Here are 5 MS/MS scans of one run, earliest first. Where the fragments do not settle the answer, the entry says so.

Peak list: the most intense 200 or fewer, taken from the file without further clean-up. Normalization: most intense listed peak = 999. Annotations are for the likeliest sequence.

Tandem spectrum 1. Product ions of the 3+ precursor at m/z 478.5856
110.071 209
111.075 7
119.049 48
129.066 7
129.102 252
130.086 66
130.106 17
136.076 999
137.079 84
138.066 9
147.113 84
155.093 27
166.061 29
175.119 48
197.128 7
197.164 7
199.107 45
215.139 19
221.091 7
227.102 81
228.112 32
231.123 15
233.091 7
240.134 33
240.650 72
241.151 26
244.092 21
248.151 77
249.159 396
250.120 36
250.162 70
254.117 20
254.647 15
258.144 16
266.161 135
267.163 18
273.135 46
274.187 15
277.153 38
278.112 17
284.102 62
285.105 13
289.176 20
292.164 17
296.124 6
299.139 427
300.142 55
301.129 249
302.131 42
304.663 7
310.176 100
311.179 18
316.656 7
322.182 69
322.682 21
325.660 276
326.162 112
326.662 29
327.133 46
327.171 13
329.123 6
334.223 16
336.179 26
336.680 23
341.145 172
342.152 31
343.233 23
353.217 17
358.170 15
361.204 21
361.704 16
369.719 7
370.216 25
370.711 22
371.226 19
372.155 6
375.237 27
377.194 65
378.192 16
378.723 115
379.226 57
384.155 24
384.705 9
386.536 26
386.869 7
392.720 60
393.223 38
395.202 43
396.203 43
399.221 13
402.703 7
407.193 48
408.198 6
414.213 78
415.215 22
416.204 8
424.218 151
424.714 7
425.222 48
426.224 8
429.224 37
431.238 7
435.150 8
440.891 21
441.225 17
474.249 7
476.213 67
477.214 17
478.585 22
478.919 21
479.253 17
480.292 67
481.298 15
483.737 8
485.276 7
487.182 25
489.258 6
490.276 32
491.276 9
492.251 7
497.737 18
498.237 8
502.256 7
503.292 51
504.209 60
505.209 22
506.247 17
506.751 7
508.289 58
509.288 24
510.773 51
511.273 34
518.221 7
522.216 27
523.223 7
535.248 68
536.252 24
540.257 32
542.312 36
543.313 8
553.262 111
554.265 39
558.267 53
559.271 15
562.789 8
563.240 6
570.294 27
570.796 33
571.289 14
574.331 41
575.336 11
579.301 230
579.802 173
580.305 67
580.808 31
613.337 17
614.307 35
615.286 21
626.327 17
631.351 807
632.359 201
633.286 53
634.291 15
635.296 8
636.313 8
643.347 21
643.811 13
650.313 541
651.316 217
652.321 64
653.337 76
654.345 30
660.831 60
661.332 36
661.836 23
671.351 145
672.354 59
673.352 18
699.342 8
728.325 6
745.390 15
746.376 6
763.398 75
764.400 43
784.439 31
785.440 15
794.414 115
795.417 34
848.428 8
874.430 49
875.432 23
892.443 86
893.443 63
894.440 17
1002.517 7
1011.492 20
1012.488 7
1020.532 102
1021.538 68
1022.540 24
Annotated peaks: Imm-H at 110.071, Imm-H M+1 at 111.075, y(1)-18 at 129.102, y(1)-17 at 130.086, y(1)-18 M+1 at 130.106, Imm-Y at 136.076, Imm-Y M+1 at 137.079, y(1) at 147.113, internal PE-28 at 199.107, internal PE at 227.102, internal KE-18 at 240.134, internal EN at 244.092, a(2) at 249.159, internal NY-28 at 250.120, a(2) M+1 at 250.162, internal KE at 258.144, internal HK at 266.161, internal HK M+1 at 267.163, internal YH-28 at 273.135, b(2) at 277.153, internal NY at 278.112, y(2)-18 at 292.164, internal YH at 301.129, internal YH M+1 at 302.131, y(2) at 310.176, y(2) M+1 at 311.179, y(5)-18^2 at 316.656, y(5)^2 at 325.660, y(5)^2 M+1 at 326.162, y(5)^2 M+2 at 326.662, b(5)-18^2 at 327.171, b(5)^2 at 336.179, b(5)^2 M+1 at 336.680, internal PEN at 341.145, internal KEL-18 at 353.217, internal KEL at 371.226, internal HKE-18 at 377.194, y(9)^3 at 386.536, y(9)^3 M+1 at 386.869, b(6)^2 at 392.720, b(6)^2 M+1 at 393.223, internal HKE at 395.202, b(3)-18 at 396.203, y(3)-17 at 407.193, y(3)-17 M+1 at 408.198, b(3) at 414.213, b(3) M+1 at 415.215, y(3) at 424.218, y(3) M+1 at 425.222, y(3) M+2 at 426.224, internal YHK at 429.224, y(10)^3 at 440.891, y(10)^3 M+1 at 441.225, precursor^3 at 478.585, precursor^3 M+1 at 478.919, precursor^3 M+2 at 479.253, y(8)-17^2 at 502.256, internal PENY at 504.209, internal PENY M+1 at 505.209, internal HKEL at 508.289, internal HKEL M+1 at 509.288, y(8)^2 at 510.773, y(8)^2 M+1 at 511.273, y(4)-18 at 535.248, y(4)-18 M+1 at 536.252, b(4) at 542.312, b(4) M+1 at 543.313, y(4) at 553.262, y(4) M+1 at 554.265, internal YHKE at 558.267, internal YHKE M+1 at 559.271, b(9)^2 at 562.789, y(9)-18^2 at 570.294, y(9)-18^2 M+1 at 570.796, y(9)^2 at 579.301, y(9)^2 M+1 at 579.802, y(9)^2 M+2 at 580.305, y(9)^2 M+3 at 580.808, y(5)-17 at 633.286, y(5)-17 M+1 at 634.291, y(5)-17 M+2 at 635.296, y(5) at 650.313, y(5) M+1 at 651.316, y(5) M+2 at 652.321, b(5)-18 at 653.337, b(5)-18 M+1 at 654.345, y(10)^2 at 660.831, y(10)^2 M+1 at 661.332, y(10)^2 M+2 at 661.836, b(5) at 671.351, b(5) M+1 at 672.354, b(5) M+2 at 673.352, y(6)-18 at 745.390, y(6)-17 at 746.376, y(6) at 763.398, y(6) M+1 at 764.400, b(6) at 784.439, b(6) M+1 at 785.440, y(7)-18 at 874.430, y(7)-18 M+1 at 875.432, y(7) at 892.443, y(7) M+1 at 893.443, y(7) M+2 at 894.440, y(8)-18 at 1002.517, y(8) at 1020.532, y(8) M+1 at 1021.538, y(8) M+2 at 1022.540
Proposed peptide: LYHKELPENYK
Estimated confidence: 99%
Other possibilities: none close

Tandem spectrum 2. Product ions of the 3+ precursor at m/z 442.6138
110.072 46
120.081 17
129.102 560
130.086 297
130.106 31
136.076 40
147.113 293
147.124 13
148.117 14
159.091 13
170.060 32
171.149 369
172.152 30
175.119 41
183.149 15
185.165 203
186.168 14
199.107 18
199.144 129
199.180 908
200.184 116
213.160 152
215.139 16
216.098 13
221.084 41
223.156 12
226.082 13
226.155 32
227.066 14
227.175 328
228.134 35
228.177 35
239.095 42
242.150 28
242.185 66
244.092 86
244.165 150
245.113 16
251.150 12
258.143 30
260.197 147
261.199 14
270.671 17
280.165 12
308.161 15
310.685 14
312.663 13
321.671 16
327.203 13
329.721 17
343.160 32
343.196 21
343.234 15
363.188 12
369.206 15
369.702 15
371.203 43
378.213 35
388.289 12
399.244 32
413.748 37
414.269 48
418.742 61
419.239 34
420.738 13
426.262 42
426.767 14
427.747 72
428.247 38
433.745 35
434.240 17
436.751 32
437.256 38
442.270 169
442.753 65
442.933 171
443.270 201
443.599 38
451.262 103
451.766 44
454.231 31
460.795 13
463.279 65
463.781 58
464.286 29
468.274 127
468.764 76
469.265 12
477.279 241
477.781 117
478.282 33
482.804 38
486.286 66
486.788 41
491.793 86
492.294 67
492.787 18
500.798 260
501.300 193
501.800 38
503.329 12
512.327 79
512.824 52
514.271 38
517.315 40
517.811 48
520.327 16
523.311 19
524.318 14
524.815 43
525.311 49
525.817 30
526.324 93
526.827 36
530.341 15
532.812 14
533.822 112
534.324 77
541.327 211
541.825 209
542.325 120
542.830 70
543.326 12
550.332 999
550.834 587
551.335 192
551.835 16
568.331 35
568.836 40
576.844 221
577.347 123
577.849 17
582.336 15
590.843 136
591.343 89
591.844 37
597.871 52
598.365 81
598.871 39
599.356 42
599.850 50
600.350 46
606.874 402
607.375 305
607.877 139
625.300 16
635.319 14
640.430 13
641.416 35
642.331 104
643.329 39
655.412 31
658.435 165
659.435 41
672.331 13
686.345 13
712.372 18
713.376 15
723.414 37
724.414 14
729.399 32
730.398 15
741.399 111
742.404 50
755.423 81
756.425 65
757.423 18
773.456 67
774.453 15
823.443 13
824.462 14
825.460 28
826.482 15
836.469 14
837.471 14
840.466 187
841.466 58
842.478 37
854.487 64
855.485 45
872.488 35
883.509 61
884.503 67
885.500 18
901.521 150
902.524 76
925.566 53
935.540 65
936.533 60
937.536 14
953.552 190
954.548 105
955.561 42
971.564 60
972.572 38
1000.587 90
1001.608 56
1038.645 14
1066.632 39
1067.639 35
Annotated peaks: y(1)-18 at 129.102, y(1)-17 at 130.086, y(1)-18 M+1 at 130.106, y(1) at 147.113, y(1) M+1 at 148.117, internal VV-28 at 171.149, internal VV-28 M+1 at 172.152, internal LV-28 at 185.165, internal LV-28 M+1 at 186.168, internal VV at 199.144, a(2) at 199.180, a(2) M+1 at 200.184, internal LV at 213.160, internal QD-28 at 216.098, b(2) at 227.175, internal VQ at 228.134, b(2) M+1 at 228.177, y(2)-18 at 242.185, internal QD at 244.092, y(2) at 260.197, y(2) M+1 at 261.199, internal VVQ at 327.203, y(5)^2 at 329.721, internal VQD at 343.160, y(3) at 388.289, internal RNK at 399.244, y(7)^2 at 451.262, y(7)^2 M+1 at 451.766, y(8)-18^2 at 491.793, y(8)-18^2 M+1 at 492.294, y(8)^2 at 500.798, y(8)^2 M+1 at 501.300, y(8)^2 M+2 at 501.800, internal RNKL at 512.327, internal DRNK at 514.271, b(9)-18^2 at 524.815, b(9)-17^2 at 525.311, b(9)-17^2 M+1 at 525.817, b(9)^2 at 533.822, b(9)^2 M+1 at 534.324, y(9)-18^2 at 541.327, y(9)-18^2 M+1 at 541.825, y(9)-18^2 M+2 at 542.325, y(9)-18^2 M+3 at 542.830, y(9)^2 at 550.332, y(9)^2 M+1 at 550.834, y(9)^2 M+2 at 551.335, y(9)^2 M+3 at 551.835, y(10)-18^2 at 597.871, y(10)-17^2 at 598.365, y(10)-17^2 M+1 at 598.871, y(10)^2 at 606.874, y(10)^2 M+1 at 607.375, y(10)^2 M+2 at 607.877, y(5) at 658.435, y(5) M+1 at 659.435, y(6) at 773.456, y(6) M+1 at 774.453, y(7)-18 at 883.509, y(7) at 901.521, y(7) M+1 at 902.524, y(8) at 1000.587, a(9) at 1038.645, b(9) at 1066.632, b(9) M+1 at 1067.639
Proposed peptide: ILVVQDRNKLK
Estimated confidence: 99%
Other possibilities: none close

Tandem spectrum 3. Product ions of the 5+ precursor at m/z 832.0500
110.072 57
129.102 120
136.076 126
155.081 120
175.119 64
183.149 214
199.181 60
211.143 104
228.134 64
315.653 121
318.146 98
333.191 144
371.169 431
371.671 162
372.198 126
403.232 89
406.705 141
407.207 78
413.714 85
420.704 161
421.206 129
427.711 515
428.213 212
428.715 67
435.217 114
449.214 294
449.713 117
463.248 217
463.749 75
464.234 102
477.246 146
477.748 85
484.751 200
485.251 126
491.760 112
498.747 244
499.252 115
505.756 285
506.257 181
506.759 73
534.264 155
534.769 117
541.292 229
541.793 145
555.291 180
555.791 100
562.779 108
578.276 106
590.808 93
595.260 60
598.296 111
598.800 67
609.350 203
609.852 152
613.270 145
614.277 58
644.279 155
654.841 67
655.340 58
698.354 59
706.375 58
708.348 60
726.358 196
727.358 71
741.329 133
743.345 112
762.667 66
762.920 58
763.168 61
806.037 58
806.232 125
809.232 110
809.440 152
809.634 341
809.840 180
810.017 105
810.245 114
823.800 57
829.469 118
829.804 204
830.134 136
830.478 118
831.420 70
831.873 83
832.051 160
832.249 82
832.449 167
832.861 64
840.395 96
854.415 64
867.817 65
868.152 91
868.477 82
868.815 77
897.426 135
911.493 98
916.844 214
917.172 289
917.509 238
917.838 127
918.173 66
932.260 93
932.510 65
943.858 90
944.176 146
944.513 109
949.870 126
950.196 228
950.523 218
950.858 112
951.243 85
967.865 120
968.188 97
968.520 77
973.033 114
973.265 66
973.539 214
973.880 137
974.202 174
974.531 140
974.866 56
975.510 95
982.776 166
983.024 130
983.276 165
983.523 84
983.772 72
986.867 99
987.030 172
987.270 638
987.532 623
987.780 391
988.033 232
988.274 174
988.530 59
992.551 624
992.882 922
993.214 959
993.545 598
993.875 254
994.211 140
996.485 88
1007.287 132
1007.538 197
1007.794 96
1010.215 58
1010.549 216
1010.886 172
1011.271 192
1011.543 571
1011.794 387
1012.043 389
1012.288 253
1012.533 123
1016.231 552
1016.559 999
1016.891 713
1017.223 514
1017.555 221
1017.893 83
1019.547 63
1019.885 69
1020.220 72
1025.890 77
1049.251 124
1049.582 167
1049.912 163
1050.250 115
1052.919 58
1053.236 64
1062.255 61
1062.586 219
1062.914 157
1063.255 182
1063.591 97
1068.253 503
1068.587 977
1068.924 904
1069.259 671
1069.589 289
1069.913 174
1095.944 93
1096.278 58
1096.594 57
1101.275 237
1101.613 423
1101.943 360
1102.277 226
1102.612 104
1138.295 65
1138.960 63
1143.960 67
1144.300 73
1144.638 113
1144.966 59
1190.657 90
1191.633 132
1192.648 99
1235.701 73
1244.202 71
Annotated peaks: Imm-H at 110.072, y(1)-18 at 129.102, Imm-Y at 136.076, a(2) at 183.149, b(2) at 211.143, internal GVA at 228.134, internal PGY at 318.146, y(2) at 333.191, b(8)^2 at 427.711, b(8)^2 M+1 at 428.213, b(8)^2 M+2 at 428.715, y(3) at 464.234, b(9)^2 at 477.246, b(9)^2 M+1 at 477.748, b(10)^2 at 505.756, b(10)^2 M+1 at 506.257, b(10)^2 M+2 at 506.759, b(11)^2 at 555.291, b(11)^2 M+1 at 555.791, y(4) at 578.276, b(12)^2 at 590.808, y(9)^2 at 609.350, y(9)^2 M+1 at 609.852, internal PGYASH at 613.270, internal PGYASH M+1 at 614.277, b(14)^2 at 654.841, b(14)^2 M+1 at 655.340, y(5) at 706.375, b(7)-18 at 708.348, b(7) at 726.358, b(7) M+1 at 727.358, y(36)^5 at 809.232, y(36)^5 M+1 at 809.440, y(36)^5 M+2 at 809.634, y(36)^5 M+3 at 809.840, y(20)^3 at 829.469, y(20)^3 M+1 at 829.804, y(20)^3 M+2 at 830.134, b(8) at 854.415, y(21)^3 at 867.817, y(21)^3 M+1 at 868.152, y(22)^3 at 916.844, y(22)^3 M+1 at 917.172, y(22)^3 M+2 at 917.509, y(22)^3 M+3 at 917.838, y(23)^3 at 949.870, y(23)^3 M+1 at 950.196, y(23)^3 M+2 at 950.523, y(23)^3 M+3 at 950.858, y(24)^3 at 973.539, y(24)^3 M+1 at 973.880, y(25)^3 at 992.551, y(25)^3 M+1 at 992.882, y(25)^3 M+2 at 993.214, y(25)^3 M+3 at 993.545, y(26)^3 at 1016.231, y(26)^3 M+1 at 1016.559, y(26)^3 M+2 at 1016.891, y(26)^3 M+3 at 1017.223, y(27)^3 at 1049.251, y(27)^3 M+1 at 1049.582, y(27)^3 M+2 at 1049.912, y(27)^3 M+3 at 1050.250, y(28)^3 at 1068.253, y(28)^3 M+1 at 1068.587, y(28)^3 M+2 at 1068.924, y(28)^3 M+3 at 1069.259, y(29)^3 at 1101.275, y(29)^3 M+1 at 1101.613, y(29)^3 M+2 at 1101.943, y(29)^3 M+3 at 1102.277, y(30)^3 at 1143.960, y(30)^3 M+1 at 1144.300, y(30)^3 M+2 at 1144.638, y(30)^3 M+3 at 1144.966
Proposed peptide: LPGYASHQVGVAGAVFDESTRKILVVQDRNKLKNMWK isolated at M+1
Estimated confidence: 60%
Other possibilities: LPGYASHQVGVAGAVFDESTRKILVVQ(+0.98)DRNKLKNMWK 20%; LPGYASHQVGVAGAVFDESTRKILVVQDRN(+0.98)KLKNMWK 10%

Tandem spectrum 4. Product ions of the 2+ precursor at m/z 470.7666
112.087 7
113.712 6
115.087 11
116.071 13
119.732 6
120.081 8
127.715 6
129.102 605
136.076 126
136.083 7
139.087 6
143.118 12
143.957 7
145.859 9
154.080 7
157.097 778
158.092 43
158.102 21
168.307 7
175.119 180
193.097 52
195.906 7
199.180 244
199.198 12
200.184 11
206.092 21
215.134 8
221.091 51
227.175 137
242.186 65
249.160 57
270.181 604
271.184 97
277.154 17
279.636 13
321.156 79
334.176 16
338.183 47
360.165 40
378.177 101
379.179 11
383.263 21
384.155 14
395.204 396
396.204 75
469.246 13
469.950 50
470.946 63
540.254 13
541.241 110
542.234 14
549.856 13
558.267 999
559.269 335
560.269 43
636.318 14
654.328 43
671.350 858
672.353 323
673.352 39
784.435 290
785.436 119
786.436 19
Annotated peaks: Imm-R-17 at 112.087, a(1) at 129.102, Imm-Y at 136.076, b(1) at 157.097, y(1)-17 at 158.092, b(1) M+1 at 158.102, y(1) at 175.119, internal YG-28 at 193.097, internal LL-28 at 199.180, internal LL-28 M+1 at 200.184, internal YG at 221.091, internal LL at 227.175, a(2) at 242.186, internal LY-28 at 249.160, b(2) at 270.181, b(2) M+1 at 271.184, internal LY at 277.154, y(4)^2 at 279.636, y(2)-17 at 321.156, internal LYG at 334.176, y(2) at 338.183, y(3)-17 at 378.177, y(3)-17 M+1 at 379.179, b(3) at 383.263, internal YGY at 384.155, y(3) at 395.204, y(3) M+1 at 396.204, y(4)-18 at 540.254, y(4)-17 at 541.241, y(4) at 558.267, y(4) M+1 at 559.269, y(4) M+2 at 560.269, y(5)-17 at 654.328, y(5) at 671.350, y(5) M+1 at 672.353, y(5) M+2 at 673.352, y(6) at 784.435, y(6) M+1 at 785.436, y(6) M+2 at 786.436
Proposed peptide: (+43.01)-LLLYGYR
Estimated confidence: 99%
Other possibilities: none close

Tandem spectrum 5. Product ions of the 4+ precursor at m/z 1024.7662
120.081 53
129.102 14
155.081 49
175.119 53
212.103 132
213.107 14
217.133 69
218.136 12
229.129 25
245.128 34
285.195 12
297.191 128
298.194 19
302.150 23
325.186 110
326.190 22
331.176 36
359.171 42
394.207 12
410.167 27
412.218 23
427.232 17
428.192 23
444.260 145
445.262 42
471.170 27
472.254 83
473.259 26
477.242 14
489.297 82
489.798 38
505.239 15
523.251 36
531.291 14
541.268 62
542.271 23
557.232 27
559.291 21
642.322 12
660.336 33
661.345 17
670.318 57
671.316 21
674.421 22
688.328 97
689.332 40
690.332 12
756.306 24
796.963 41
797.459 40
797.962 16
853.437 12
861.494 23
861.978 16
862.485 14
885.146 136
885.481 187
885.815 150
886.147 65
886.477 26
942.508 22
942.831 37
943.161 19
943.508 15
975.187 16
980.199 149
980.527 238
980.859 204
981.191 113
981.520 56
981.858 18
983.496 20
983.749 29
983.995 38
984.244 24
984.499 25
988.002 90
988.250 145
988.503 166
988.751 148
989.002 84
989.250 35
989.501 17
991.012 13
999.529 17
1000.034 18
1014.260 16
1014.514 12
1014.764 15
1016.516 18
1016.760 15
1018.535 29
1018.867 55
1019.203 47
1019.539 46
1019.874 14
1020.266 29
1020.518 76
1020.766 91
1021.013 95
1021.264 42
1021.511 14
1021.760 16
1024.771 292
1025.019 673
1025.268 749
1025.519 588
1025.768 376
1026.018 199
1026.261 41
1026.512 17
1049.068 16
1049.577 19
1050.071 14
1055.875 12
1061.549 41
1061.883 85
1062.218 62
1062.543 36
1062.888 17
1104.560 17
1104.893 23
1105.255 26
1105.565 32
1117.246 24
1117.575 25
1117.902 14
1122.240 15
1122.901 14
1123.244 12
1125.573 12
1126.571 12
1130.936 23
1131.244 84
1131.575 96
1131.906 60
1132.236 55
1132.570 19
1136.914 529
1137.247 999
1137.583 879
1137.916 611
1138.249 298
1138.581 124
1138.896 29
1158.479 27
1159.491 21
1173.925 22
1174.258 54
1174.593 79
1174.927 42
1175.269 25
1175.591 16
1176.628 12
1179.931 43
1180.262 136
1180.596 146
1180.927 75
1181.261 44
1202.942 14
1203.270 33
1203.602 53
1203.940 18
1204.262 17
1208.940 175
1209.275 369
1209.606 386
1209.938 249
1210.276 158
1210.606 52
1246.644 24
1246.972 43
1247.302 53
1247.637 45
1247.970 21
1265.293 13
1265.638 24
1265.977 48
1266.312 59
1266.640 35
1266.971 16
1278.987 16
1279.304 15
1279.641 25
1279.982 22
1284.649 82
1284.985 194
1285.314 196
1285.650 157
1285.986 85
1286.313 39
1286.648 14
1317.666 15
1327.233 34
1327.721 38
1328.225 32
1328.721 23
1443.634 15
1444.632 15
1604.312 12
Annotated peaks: Imm-F at 120.081, internal PG at 155.081, y(1) at 175.119, internal PGG at 212.103, internal PGG M+1 at 213.107, a(2) at 217.133, a(2) M+1 at 218.136, b(2) at 245.128, y(5)-18^2 at 285.195, b(3) at 302.150, internal PGGL at 325.186, internal PGGL M+1 at 326.190, a(4) at 331.176, b(4) at 359.171, internal PGGLS at 412.218, a(5) at 444.260, a(5) M+1 at 445.262, internal PEED at 471.170, b(5) at 472.254, b(5) M+1 at 473.259, y(8)^2 at 489.297, y(8)^2 M+1 at 489.798, a(6) at 531.291, b(6)-18 at 541.268, b(6)-18 M+1 at 542.271, b(6) at 559.291, a(7) at 660.336, a(7) M+1 at 661.345, b(7)-18 at 670.318, b(7)-18 M+1 at 671.316, y(6) at 674.421, b(7) at 688.328, b(7) M+1 at 689.332, b(7) M+2 at 690.332, y(14)^2 at 796.963, y(14)^2 M+1 at 797.459, y(14)^2 M+2 at 797.962, y(15)^2 at 861.494, y(23)^3 at 885.146, y(23)^3 M+1 at 885.481, y(23)^3 M+2 at 885.815, y(23)^3 M+3 at 886.147, y(25)^3 at 942.508, y(26)^3 at 980.199, y(26)^3 M+1 at 980.527, y(26)^3 M+2 at 980.859, y(26)^3 M+3 at 981.191, y(36)^4 at 988.002, y(36)^4 M+1 at 988.250, y(36)^4 M+2 at 988.503, y(36)^4 M+3 at 988.751, y(17)-17^2 at 991.012, y(17)^2 at 999.529, y(17)^2 M+1 at 1000.034, y(27)^3 at 1018.535, y(27)^3 M+1 at 1018.867, y(27)^3 M+2 at 1019.203, y(27)^3 M+3 at 1019.539, precursor-18^4 at 1020.266, precursor-17^4 at 1020.518, precursor-17^4 M+1 at 1020.766, precursor-17^4 M+2 at 1021.013, precursor-17^4 M+3 at 1021.264, precursor^4 at 1024.771, precursor^4 M+1 at 1025.019, precursor^4 M+2 at 1025.268, precursor^4 M+3 at 1025.519, y(18)^2 at 1049.068, y(18)^2 M+1 at 1049.577, y(18)^2 M+2 at 1050.071, y(28)^3 at 1061.549, y(28)^3 M+1 at 1061.883, y(28)^3 M+2 at 1062.218, y(29)^3 at 1104.560, y(29)^3 M+1 at 1104.893, y(30)^3 at 1136.914, y(30)^3 M+1 at 1137.247, y(30)^3 M+2 at 1137.583, y(30)^3 M+3 at 1137.916, b(11) at 1158.479, b(11) M+1 at 1159.491, y(10)-17 at 1176.628, y(31)^3 at 1179.931, y(31)^3 M+1 at 1180.262, y(31)^3 M+2 at 1180.596, y(31)^3 M+3 at 1180.927, y(32)^3 at 1208.940, y(32)^3 M+1 at 1209.275, y(32)^3 M+2 at 1209.606, y(32)^3 M+3 at 1209.938, y(33)^3 at 1246.644, y(33)^3 M+1 at 1246.972, y(33)^3 M+2 at 1247.302, y(33)^3 M+3 at 1247.637, y(35)^3 at 1284.649, y(35)^3 M+1 at 1284.985, y(35)^3 M+2 at 1285.314, y(35)^3 M+3 at 1285.650, y(23)^2 at 1327.233, b(14) at 1443.634, b(14) M+1 at 1444.632
Proposed peptide: FPGGLSEPEEDIGDTAVREVFEETGIKSEFRSVLSIR
Estimated confidence: 98%
Other possibilities: none close

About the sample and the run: Organism(s): Homo sapiens. Proteolysis was carried out with trypsin. Peptide fragmentation: HCD.